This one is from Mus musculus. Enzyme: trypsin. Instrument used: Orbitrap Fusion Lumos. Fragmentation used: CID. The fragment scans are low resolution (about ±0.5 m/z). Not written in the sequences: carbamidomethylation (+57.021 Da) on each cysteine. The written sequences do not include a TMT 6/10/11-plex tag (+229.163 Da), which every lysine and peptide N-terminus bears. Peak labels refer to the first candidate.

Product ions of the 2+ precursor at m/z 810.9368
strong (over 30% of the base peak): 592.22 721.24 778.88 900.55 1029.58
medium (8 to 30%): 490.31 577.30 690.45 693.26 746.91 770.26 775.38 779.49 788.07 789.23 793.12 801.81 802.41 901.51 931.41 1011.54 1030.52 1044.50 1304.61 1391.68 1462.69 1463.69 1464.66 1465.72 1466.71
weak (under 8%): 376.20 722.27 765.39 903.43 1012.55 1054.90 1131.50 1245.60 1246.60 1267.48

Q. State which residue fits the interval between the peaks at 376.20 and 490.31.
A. The residue mass of asparagine (N) is 114.04, which matches the gap of 114.11.

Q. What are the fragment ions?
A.
- 376.20: y1
- 490.31: y2
- 577.30: y3
- 592.22: b3
- 690.45: y4
- 693.26: a4
- 721.24: b4
- 722.27: b4 isotope
- 801.81: parent-H2O++
- 900.55: y6
- 901.51: y6 isotope
- 903.43: a6
- 931.41: b6
- 1011.54: y7-H2O
- 1029.58: y7
- 1030.52: y7 isotope
- 1044.50: b7
- 1131.50: b8
- 1245.60: b9
- 1246.60: b9 isotope
- 1304.61: y9

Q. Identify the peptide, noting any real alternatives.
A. SCDEPILSNK, 0.99

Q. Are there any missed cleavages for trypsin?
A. It has none.

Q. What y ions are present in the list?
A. y1, y2, y3, y4, y6, y7 and y9.